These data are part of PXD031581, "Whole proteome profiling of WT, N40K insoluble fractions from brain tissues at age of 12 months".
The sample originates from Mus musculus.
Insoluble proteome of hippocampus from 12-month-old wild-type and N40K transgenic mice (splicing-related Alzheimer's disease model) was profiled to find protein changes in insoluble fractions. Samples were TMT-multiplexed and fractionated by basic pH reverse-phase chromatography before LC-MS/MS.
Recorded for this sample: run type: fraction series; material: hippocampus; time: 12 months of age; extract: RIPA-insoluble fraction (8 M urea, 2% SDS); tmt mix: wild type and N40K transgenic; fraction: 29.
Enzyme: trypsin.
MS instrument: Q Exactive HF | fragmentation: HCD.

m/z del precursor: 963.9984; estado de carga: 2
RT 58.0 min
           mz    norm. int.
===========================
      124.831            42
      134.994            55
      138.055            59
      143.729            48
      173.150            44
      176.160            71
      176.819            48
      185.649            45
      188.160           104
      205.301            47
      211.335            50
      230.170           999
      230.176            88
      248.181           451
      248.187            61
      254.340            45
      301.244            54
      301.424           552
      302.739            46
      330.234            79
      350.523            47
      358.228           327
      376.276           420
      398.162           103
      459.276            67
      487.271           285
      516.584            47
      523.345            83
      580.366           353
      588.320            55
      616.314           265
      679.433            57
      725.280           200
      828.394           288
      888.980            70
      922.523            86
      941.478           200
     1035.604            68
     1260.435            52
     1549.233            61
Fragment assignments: 230.170 is tag ion, 376.276 is y1, 580.366 is y3, 358.228 is b1, 828.394 is b5-CH4SO, 487.271 is b2, 616.314 is b3, 941.478 is b6-CH4SO, 922.523 is y6, 523.345 is y2, 330.234 is a1, 1035.604 is y7, 459.276 is a2, 679.433 is y4, 588.320 is a3
Top hit: [TMT6plex]-QEEM[Oxidation]ELNEVGFK[TMT6plex], 0.99
PTMs: a TMT 6/10/11-plex tag on the N-terminus, oxidation on M4 and a TMT 6/10/11-plex tag on K12 | Theoretical neutral mass: 1925.9810 Da | Mass error: +0.6 ppm | Matched intensity: 59% | Bond coverage: 9 of 11 | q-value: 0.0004 | Organism: Mus musculus